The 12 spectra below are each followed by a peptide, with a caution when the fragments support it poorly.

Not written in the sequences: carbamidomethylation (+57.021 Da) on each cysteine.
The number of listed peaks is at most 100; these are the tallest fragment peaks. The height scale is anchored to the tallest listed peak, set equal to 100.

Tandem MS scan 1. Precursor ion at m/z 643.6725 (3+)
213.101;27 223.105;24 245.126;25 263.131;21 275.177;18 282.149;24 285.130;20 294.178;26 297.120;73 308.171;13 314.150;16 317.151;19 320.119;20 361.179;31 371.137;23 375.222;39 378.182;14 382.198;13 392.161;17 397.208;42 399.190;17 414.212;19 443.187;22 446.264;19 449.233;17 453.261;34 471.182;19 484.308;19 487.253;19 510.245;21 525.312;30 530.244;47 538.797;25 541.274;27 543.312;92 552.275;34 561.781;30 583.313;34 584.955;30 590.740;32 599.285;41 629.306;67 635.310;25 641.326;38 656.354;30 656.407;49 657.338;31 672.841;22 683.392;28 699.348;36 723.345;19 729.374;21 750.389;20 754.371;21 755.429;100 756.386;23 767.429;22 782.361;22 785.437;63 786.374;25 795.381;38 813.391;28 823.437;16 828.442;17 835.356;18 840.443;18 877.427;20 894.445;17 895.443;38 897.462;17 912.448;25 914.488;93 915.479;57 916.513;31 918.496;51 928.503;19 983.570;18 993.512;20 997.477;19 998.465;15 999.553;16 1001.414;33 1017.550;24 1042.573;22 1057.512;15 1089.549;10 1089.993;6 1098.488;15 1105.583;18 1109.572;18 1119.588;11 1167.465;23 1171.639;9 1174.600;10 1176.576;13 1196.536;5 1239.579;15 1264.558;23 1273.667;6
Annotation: 525.312 [y_4]; 656.354 [y_5]; 755.429 [y_6]; 918.496 [y_7]; 1017.550 [y_8]; 915.479 [y_16²⁺]; 629.306 [b_6]; 912.448 [b_9]; 1174.600 [b_11]; 1273.667 [b_12]; 894.445 [b_9-H2O]; 993.512 [b_10-H2O]; 750.389 [b_14-H2O²⁺]
Best match: VGSTHFPVSVYVMLHQK, 0.90
Bonds covered: 7 of 16; Termini: one end was not made by the enzyme; Order taken from the database: G2-F6, P7-S9, L14-K17

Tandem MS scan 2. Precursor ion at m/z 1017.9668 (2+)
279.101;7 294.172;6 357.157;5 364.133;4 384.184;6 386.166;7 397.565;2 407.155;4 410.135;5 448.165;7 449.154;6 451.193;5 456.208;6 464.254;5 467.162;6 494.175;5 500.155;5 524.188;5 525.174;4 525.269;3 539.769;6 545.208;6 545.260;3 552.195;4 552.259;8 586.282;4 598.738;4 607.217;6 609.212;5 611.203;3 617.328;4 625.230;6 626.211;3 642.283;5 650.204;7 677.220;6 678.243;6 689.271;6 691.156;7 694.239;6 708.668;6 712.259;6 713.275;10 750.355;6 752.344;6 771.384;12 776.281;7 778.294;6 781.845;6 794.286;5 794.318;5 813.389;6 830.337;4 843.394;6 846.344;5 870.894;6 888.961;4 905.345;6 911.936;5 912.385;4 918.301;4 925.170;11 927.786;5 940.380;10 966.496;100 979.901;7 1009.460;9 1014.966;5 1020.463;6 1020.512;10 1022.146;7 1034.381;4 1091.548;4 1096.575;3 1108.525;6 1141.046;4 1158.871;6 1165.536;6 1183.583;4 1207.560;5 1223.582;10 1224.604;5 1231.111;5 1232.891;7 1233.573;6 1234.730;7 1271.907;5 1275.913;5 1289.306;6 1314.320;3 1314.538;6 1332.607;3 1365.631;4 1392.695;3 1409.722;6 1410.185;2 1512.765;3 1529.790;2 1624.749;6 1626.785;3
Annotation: 966.496 [y_8]; 1223.582 [y_10]; 1409.722 [y_12]; 279.101 [b_2]; 410.135 [b_3]; 524.188 [b_4]; 625.230 [b_5]; 712.259 [b_6]; 642.283 [y_5-NH3]; 1392.695 [y_12-NH3]; 607.217 [b_5-H2O]; 694.239 [b_6-H2O]
Best match: DYMNTSVQEPPLDYSFK as its M+1 isotope, 0.35

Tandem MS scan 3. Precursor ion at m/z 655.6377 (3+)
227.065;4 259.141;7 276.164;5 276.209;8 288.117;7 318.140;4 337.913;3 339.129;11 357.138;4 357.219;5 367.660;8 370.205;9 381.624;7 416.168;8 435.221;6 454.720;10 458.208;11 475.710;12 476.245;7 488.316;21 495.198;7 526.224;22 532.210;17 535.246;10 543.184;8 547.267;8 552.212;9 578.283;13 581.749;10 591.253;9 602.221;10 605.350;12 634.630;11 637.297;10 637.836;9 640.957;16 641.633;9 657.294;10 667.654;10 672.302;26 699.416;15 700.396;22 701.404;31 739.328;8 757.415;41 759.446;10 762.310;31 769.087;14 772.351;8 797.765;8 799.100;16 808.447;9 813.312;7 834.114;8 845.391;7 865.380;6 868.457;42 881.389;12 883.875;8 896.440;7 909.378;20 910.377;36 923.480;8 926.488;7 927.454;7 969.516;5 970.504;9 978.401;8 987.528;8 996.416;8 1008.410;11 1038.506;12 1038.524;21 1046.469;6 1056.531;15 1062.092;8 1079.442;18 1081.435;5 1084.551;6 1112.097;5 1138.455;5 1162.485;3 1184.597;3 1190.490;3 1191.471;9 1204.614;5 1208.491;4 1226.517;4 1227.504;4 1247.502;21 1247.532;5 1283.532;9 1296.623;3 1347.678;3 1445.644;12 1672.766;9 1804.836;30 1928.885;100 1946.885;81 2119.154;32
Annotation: no ion series assigned
Best match: unknown

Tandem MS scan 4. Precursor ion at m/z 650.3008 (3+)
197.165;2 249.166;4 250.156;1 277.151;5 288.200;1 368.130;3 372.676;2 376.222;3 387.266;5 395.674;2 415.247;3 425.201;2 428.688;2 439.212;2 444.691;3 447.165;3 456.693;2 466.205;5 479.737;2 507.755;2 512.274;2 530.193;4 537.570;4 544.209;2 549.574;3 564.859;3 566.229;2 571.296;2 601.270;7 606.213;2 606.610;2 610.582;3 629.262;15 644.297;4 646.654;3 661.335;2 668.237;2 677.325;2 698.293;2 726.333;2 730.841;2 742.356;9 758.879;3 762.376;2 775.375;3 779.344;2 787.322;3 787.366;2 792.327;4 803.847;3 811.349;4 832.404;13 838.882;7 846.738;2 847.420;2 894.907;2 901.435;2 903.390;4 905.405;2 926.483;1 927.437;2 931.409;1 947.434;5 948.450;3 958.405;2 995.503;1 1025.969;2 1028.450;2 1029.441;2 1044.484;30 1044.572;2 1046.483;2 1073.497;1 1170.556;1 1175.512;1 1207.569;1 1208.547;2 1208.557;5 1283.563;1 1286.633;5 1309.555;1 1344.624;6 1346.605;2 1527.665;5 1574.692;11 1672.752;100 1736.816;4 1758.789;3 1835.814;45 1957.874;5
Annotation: 288.200 [y_2]; 387.266 [y_3]; 661.335 [y_5]; 775.375 [y_6]; 832.404 [y_7]; 947.434 [y_8]; 1044.484 [y_9]; 1207.569 [y_10]; 1344.624 [y_11]; 1672.752 [y_14]; 1835.814 [y_15]; 277.151 [b_2]; 376.222 [b_3]; 742.356 [b_6]; 905.405 [b_7]; 444.691 [b_7-NH3²⁺]; 644.297 [precursor-H2O³⁺]; 466.205 [int. VNDH]; 530.193 [int. NDHY]
Best match: LYVNDHYPN(deam)GNCNVLR, 0.99
Bonds covered: 12 of 15; Order taken from the database: N4-D5, C12-N13, L15-R16

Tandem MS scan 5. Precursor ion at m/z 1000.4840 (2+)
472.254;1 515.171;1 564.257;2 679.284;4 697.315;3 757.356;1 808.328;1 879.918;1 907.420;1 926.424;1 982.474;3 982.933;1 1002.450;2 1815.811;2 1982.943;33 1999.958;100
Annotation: 564.257 [y_6]; 679.284 [y_7]; 808.328 [y_8]; 879.918 [y_16²⁺]; 697.315 [b_6-H2O]; 1999.958 [precursor]
Best match: QIQESEHIKVEN(deam)GESGSK, 0.60

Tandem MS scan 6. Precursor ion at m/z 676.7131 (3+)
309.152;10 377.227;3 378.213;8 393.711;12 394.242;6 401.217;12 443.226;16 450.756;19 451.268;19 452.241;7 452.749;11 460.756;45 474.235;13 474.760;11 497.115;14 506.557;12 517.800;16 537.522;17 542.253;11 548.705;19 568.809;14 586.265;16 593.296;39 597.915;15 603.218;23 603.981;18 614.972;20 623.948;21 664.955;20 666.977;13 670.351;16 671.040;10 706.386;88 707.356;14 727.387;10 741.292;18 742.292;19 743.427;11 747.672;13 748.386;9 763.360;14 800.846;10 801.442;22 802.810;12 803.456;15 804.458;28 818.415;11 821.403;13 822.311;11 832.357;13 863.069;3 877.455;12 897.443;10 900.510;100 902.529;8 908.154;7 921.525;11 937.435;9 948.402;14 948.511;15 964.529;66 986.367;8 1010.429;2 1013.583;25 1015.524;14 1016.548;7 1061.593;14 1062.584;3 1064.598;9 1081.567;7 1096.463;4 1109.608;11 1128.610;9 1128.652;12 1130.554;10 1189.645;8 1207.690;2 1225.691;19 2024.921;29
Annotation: 1013.583 [y_9]; 1225.691 [y_11]; 593.296 [b_5]; 706.386 [b_6]; 803.456 [b_7]; 900.510 [b_8]; 450.756 [b_8²⁺]; 1015.524 [b_9]; 1128.610 [b_10]; 1207.690 [y_11-H2O]; 393.711 [b_7-NH3²⁺]; 748.386 [b_14-NH3²⁺]; 671.040 [precursor-NH3³⁺]
Best match: NHLVEIPPN(deam)LPSSLVELR, 0.30

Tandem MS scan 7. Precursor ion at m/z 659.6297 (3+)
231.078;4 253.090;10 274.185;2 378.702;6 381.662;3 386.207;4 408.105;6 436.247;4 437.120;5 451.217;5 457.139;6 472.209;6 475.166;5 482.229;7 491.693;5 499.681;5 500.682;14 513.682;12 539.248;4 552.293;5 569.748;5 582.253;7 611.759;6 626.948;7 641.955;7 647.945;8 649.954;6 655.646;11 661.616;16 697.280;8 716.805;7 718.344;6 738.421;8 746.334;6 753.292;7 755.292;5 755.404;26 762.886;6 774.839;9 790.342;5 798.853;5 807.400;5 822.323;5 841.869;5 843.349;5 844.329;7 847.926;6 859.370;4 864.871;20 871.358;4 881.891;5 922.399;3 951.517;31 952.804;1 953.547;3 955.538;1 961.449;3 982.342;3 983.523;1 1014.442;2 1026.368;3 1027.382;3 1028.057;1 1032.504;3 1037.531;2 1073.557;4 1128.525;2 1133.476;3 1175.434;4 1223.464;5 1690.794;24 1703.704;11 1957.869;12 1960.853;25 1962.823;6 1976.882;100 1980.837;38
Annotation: 274.185 [y_2]; 755.404 [y_7]; 951.517 [y_9]; 746.334 [y_13²⁺]; 774.839 [y_14²⁺]; 1026.368 [b_9]; 1703.704 [b_16]; 1976.882 [precursor]
Best match: QATQGDCNIPVPPATDVR, carrying a calcium ion in place of two protons (+37.947 Da) at an undetermined site, 0.30

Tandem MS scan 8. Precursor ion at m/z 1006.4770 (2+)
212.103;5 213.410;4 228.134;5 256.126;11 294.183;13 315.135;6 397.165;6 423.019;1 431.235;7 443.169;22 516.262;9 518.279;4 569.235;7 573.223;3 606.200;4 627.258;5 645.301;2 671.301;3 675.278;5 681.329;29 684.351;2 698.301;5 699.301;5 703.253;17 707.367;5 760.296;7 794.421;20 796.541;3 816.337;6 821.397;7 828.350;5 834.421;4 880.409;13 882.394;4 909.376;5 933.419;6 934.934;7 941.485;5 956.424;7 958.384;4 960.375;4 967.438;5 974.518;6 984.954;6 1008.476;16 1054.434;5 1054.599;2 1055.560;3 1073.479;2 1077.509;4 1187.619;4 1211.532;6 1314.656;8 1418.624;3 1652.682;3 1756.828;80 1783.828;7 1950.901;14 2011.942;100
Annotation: 294.183 [y_2]; 431.235 [y_3]; 518.279 [y_4]; 681.329 [y_5]; 794.421 [y_6]; 941.485 [y_7]; 1314.656 [y_10]; 1756.828 [y_14]; 256.126 [b_2]; 698.301 [b_6]; 958.384 [b_8]; 933.419 [b_15²⁺]; 821.397 [y_13-H2O²⁺]; 1054.434 [b_9-NH3]; 228.134 [a_2]; 2011.942 [precursor]
Best match: (+26)-TQPTDEEMLFIYSHFK, 0.85
Bonds covered: 10 of 15; Order taken from the database: T1-Q2, P3-E6, E7-M8

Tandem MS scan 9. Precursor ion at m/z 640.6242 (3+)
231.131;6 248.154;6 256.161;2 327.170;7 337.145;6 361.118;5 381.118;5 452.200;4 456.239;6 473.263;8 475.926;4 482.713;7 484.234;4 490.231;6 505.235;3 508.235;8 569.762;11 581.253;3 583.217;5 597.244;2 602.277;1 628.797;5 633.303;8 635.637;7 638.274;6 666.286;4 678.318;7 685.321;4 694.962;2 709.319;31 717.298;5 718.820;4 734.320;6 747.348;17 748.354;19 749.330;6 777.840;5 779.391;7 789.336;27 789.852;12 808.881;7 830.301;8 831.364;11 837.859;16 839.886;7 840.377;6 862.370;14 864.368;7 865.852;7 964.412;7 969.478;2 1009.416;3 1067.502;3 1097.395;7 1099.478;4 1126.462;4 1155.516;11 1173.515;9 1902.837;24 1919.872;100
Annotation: 248.154 [y_2]; 473.263 [y_4]; 633.303 [y_5]; 747.348 [y_6]; 862.370 [y_7]; 1126.462 [y_9]; 709.319 [y_11²⁺]; 789.336 [y_12²⁺]; 602.277 [y_14³⁺]; 666.286 [b_5]; 1173.515 [b_9]; 231.131 [y_2-NH3]; 456.239 [y_4-NH3]; 1155.516 [b_9-H2O]; 508.235 [int. KYTN(deam)]
Best match: DKVCYKYTN(deam)NCPQTK, 0.99
Bonds covered: 10 of 14; Order taken from the database: K2-V3, Y7-T8, P12-Q13, T14-K15

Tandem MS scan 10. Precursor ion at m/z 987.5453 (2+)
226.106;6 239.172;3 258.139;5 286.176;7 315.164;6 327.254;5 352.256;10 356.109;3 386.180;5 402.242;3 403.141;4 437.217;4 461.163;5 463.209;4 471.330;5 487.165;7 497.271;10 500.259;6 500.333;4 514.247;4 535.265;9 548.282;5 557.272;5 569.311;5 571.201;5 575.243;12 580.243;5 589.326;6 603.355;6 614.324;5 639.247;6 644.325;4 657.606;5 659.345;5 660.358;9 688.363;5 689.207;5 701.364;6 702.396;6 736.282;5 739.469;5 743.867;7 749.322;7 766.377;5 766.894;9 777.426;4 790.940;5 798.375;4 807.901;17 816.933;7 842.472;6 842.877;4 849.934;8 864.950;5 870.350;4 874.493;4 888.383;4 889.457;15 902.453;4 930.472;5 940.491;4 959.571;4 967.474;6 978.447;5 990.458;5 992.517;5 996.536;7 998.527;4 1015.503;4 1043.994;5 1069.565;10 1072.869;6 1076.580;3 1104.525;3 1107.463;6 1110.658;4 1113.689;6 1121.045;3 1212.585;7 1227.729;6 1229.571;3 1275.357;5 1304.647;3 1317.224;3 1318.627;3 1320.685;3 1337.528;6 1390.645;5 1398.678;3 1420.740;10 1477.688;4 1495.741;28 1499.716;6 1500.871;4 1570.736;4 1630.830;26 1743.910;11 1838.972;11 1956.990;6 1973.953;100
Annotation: 959.571 [y_9]; 315.164 [b_3]; 902.453 [b_8]; 766.377 [b_14²⁺]; 1630.830 [b_15]; 1743.910 [b_16]; 575.243 [b_5-NH3]; 548.282 [b_10-NH3²⁺]; 1838.972 [b_17-H2O]
Best match: VNTNYRPGLPFSGQVLLV, 0.45

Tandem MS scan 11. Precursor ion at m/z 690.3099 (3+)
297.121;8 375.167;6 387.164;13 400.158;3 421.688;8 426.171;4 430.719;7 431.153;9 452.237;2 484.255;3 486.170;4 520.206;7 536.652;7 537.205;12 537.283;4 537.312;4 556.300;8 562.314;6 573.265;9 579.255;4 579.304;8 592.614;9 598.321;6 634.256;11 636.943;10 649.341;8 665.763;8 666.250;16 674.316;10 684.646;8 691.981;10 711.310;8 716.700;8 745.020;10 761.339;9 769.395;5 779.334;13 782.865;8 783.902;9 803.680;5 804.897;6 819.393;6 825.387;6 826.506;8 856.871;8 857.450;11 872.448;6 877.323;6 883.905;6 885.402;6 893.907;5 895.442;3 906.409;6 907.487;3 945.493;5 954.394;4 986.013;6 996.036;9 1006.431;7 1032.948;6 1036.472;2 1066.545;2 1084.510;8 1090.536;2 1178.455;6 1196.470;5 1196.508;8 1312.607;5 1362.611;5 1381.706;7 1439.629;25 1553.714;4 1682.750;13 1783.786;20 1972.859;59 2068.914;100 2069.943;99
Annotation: 537.205 [y_4]; 666.250 [y_5]; 779.334 [y_6]; 1036.472 [y_8]; 1196.508 [y_9]; 1682.750 [y_13]; 1783.786 [y_14]; 387.164 [b_4]; 711.310 [y_11-NH3²⁺]; 883.905 [y_14-NH3²⁺]; 684.646 [precursor-NH3³⁺]; 2068.914 [precursor]
Best match: PGMTMIEICEKLEDCSR, 0.85
Bonds covered: 7 of 16; Order taken from the database: P1-M3, M5-I8, E10-K11, D14-R17

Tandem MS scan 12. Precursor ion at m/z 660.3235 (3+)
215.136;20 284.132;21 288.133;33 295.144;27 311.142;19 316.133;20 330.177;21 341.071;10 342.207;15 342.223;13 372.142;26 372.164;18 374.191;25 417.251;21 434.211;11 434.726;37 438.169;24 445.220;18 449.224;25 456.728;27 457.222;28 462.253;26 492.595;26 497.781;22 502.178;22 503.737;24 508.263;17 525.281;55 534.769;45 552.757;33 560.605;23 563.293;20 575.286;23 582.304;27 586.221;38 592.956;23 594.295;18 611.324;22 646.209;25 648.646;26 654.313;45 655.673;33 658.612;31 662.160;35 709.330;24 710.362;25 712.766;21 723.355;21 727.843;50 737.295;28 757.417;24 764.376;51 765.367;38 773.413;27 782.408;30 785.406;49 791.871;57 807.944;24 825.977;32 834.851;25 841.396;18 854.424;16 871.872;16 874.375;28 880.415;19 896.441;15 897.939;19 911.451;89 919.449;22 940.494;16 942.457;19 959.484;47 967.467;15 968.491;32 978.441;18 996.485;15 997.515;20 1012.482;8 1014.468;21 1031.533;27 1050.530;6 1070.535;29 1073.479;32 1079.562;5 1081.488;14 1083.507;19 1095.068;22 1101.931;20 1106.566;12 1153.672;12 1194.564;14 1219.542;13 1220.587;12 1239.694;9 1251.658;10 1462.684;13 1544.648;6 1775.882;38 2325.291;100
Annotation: 1012.482 [y_10]; 727.843 [y_14²⁺]; 791.871 [y_15²⁺]; 525.281 [b_4]; 582.304 [b_5]; 896.441 [b_7]; 967.467 [b_8]; 654.313 [precursor-H2O³⁺]; 372.164 [int. QGW]; 710.362 [int. PLQGWQ]
Best match: WPLQGWQATFGGGDHPPK, 0.90
Bonds covered: 5 of 17; Termini: one end was not made by the enzyme; Order taken from the database: W1-L3, W6-Q7, T9-K18

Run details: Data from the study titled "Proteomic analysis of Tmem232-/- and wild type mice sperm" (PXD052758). Organism(s): Mus musculus. The study asks how loss of the transmembrane protein TMEM232 causes immotile, malformed sperm and male infertility in mice. Sperm from caudal epididymides of three Tmem232 knockout and three wild-type adult mice were compared by TMT-labelled quantitative proteomics. Digestion was done with trypsin. MS used: timsTOF Pro. Fragments with a clear isotope pattern were recalculated as singly charged ions.